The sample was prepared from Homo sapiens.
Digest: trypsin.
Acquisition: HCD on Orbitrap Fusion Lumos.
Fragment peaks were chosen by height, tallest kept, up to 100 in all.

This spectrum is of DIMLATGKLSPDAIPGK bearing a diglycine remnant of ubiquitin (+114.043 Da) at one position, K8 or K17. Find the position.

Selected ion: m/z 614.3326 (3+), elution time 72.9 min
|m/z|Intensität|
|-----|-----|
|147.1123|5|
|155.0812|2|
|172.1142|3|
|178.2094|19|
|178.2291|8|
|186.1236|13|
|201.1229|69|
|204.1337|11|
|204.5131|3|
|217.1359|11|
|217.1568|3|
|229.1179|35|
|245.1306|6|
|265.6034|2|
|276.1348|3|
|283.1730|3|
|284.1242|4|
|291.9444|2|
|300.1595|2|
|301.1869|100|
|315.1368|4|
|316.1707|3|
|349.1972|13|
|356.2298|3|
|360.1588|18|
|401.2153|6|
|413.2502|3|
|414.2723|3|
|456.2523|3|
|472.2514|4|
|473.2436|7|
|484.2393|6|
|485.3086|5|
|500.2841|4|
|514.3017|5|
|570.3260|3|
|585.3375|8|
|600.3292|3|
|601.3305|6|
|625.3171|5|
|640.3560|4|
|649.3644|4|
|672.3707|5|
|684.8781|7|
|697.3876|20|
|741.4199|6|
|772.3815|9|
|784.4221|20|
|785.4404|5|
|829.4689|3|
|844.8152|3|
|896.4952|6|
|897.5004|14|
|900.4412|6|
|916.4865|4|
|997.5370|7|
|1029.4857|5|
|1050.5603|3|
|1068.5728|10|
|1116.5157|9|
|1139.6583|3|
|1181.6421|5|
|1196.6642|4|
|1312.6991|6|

K8 accounts for y3 at 301.1869, y7 at 697.3876 and y8 at 784.4221, which K17 cannot do. Result: site K8, DIMLATGK[+114.0429]LSPDAIPGK.

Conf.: 99%
Fragment annotation: {"147.1123": "y1", "155.0812": "internal-PG", "186.1236": "y2-H2O", "201.1229": "a2", "204.1337": "y2", "217.1359": "internal-IM-CO", "229.1179": "b2", "245.1306": "internal-IM", "284.1242": "internal-PDA", "301.1869": "y3", "316.1707": "internal-MLA", "349.1972": "y7(2+)", "356.2298": "internal-K[+114.0429]L", "360.1588": "b3", "401.2153": "internal-TGK[+114.0429]", "413.2502": "internal-GK[+114.0429]L", "414.2723": "y4", "472.2514": "internal-ATGK[+114.0429]", "473.2436": "b4", "485.3086": "y5", "500.2841": "internal-GK[+114.0429]LS", "514.3017": "internal-TGK[+114.0429]L", "570.3260": "y10(2+)", "600.3292": "y6", "640.3560": "y12-H2O(2+)", "649.3644": "y12(2+)", "684.8781": "y13(2+)", "697.3876": "y7", "741.4199": "y14(2+)", "784.4221": "y8", "897.5004": "y9", "1196.6642": "y11"}